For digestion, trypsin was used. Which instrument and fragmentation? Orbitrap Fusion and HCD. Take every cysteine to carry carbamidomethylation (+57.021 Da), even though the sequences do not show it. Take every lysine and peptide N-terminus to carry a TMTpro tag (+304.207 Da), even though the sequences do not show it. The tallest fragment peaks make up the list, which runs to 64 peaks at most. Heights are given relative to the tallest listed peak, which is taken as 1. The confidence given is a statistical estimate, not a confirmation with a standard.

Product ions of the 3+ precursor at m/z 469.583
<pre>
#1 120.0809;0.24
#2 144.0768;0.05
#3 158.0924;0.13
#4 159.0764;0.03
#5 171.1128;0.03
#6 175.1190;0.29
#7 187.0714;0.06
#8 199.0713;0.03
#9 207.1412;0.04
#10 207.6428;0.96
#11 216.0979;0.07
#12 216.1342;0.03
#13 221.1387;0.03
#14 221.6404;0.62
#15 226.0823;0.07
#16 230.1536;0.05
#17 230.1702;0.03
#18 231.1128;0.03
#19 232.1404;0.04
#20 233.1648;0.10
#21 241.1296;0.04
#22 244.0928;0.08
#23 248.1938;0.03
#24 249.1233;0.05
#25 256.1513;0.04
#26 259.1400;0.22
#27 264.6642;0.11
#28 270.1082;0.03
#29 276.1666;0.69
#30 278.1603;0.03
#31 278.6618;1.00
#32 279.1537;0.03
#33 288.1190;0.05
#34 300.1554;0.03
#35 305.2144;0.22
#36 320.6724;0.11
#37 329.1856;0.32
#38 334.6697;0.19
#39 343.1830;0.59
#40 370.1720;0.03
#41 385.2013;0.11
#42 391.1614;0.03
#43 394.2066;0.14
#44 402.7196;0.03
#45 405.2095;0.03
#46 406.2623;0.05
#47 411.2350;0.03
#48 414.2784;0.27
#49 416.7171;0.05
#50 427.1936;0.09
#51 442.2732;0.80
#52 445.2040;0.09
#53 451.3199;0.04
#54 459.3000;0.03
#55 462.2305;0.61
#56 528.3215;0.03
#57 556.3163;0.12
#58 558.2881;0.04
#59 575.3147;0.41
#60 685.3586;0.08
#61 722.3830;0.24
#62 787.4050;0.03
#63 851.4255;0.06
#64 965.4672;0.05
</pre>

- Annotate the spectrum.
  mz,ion
120.0809,imm F
158.0924,y1-NH3
159.0764,GE-CO internal
171.1128,IG internal
175.1190,y1
187.0714,GE internal
216.0979,NE-CO internal
221.6404,b1^2
226.0823,NE-H2O internal
244.0928,NE internal
259.1400,y2-NH3
270.1082,GET-H2O internal
276.1666,y2
278.6618,b2^2
279.1537,y5-H2O^2
288.1190,GET internal
300.1554,IGE internal
305.2144,whole tag
334.6697,b3-NH3^2
343.1830,b3^2
391.1614,NEF internal
405.2095,y3
414.2784,a1
416.7171,b4^2
442.2732,b1
445.2040,y4-NH3
462.2305,y4
528.3215,a2
556.3163,b2
558.2881,y5-NH3
575.3147,y5
685.3586,b3
722.3830,y6
851.4255,y7
965.4672,y8

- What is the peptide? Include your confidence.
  {"HNEFIGETR": 0.99}

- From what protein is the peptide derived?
  Rabphilin-3A (Rph3a, P47709), residues 480 to 488 (other genes whose proteins hold it: 1).

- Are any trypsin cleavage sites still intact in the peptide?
  There are none.

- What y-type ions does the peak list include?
  y1, y2, y3, y4, y5, y6, y7 and y8.